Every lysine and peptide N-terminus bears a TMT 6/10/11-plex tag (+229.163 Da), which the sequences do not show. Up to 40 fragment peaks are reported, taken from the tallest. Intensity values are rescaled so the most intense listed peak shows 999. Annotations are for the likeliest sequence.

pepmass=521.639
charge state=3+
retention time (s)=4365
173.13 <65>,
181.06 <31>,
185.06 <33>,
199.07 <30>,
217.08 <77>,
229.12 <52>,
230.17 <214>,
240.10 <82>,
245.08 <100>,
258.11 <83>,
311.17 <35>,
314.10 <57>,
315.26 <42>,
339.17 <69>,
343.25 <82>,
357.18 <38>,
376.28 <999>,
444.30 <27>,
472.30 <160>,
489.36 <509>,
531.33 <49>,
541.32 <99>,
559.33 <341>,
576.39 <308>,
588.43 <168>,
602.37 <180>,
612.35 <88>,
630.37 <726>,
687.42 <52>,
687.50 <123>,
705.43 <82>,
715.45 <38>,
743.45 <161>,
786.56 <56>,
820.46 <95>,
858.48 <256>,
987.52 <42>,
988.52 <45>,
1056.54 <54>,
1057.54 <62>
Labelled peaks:
mz,ion
376.28,y1
489.36,y2
576.39,y3
705.43,y4
820.46,y5
343.25,b1
472.30,b2
559.33,b3
630.37,b4
743.45,b5
858.48,b6
987.52,b7
687.42,y4-H2O
541.32,b3-H2O
612.35,b4-H2O
1056.54,b8-H2O
315.26,a1
444.30,a2
531.33,a3
602.37,a4
715.45,a5
199.07,int. ES-H2O
217.08,int. ES
229.12,int. ID
245.08,int. DE
230.17,tag ion
988.52,b7 13C
1057.54,b8-H2O 13C
Proposed peptide: LESAIDESIK 99%
Elemental formula: C63[13C]8H121N13[15N]2O23
Calculated mass: 1561.8969 Da
Explained intensity: 86%
Source protein: Endoplasmic reticulum chaperone BiP (Hsc70-3, P29844)
Location: 594-603
Species: Drosophila melanogaster
Measured neutral mass: 1561.895 Da
Residues whose order the peaks leave open: none

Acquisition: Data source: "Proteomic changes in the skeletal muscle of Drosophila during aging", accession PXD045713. The analysed material came from Drosophila melanogaster. Sample conditions: run type: fraction series; strain: w1118; material: thorax (skeletal muscle), male; mixed conditions: age 1 week and 8 weeks; fraction: 10. Digestion was done with trypsin. How were the spectra acquired? On Orbitrap Fusion, using HCD.